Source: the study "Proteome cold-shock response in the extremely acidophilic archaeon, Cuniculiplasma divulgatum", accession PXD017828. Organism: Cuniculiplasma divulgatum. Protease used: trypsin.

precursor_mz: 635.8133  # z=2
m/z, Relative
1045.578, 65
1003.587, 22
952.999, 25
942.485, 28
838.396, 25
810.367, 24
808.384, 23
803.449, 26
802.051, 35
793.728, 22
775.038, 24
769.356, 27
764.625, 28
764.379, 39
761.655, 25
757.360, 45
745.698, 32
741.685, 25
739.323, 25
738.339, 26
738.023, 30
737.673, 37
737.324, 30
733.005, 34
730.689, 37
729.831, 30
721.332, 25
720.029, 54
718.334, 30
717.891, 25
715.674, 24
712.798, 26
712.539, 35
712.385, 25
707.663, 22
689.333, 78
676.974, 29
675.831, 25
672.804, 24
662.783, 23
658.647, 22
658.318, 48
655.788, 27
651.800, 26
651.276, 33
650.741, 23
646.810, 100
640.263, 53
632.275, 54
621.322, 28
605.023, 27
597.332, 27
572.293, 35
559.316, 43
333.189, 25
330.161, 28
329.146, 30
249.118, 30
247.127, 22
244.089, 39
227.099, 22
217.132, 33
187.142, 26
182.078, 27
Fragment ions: y1 +Y at 182.078 | y2 +F at 329.146 | b5 at 572.293 | b8 +LQE at 942.485 | a2 at 187.142
Suggested sequence: LTEEVLQEFY [very likely, 90%]
PTMs: none
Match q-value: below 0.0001
Measured neutral mass: 1269.612 Da